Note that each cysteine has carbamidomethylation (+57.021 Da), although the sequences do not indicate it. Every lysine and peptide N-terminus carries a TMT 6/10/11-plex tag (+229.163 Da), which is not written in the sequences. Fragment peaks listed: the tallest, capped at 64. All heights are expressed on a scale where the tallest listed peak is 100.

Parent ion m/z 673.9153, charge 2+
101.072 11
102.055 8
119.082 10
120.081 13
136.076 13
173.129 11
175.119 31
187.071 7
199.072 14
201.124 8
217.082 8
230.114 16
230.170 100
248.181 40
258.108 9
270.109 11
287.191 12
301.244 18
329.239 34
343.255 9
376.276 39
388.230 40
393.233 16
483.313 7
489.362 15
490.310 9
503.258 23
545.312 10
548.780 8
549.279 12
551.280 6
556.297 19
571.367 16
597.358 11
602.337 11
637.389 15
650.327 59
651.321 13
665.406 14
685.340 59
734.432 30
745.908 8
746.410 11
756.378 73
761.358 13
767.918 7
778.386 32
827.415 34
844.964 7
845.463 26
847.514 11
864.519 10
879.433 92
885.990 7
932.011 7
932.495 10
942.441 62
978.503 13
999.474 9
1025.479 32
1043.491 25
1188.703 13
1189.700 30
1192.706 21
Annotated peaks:
376.28,y1 +K
637.39,y3 +FN
864.52,y5 +NI
287.19,b1 +G
483.31,b3 +PV
597.36,b4 +N
665.41,precursor-NH3^2
120.08,F immonium
230.17,whole tag
ID: GPVNIFNK, probability 0.90
PTMs: only the fixed ones | Calculated mass: 1345.8124 Da | Precursor error: +2.7 ppm | Explained intensity: 16% | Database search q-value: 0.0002 | Order not fixed by the main ion series: P2-V3, F6-N7
Likely co-fragmented peptide: YYEAADTVTQFDNVR/3 at m/z 674.33, with y1 175.12, y3 388.23, y4 503.26, b2 556.30, y5 650.33, b3 685.34, b4 756.38, y6 778.39, b5 827.42, y7 879.43, b6 942.44, y8 978.50, b7 1043.49

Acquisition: The origin of the sample is Rattus norvegicus. Sample conditions: material: adenohypophysis; multiplexed conditions: negative control and GnRH (gonadorelin) treated. Enzyme used for proteolysis: trypsin. Acquisition: HCD on Q Exactive HF.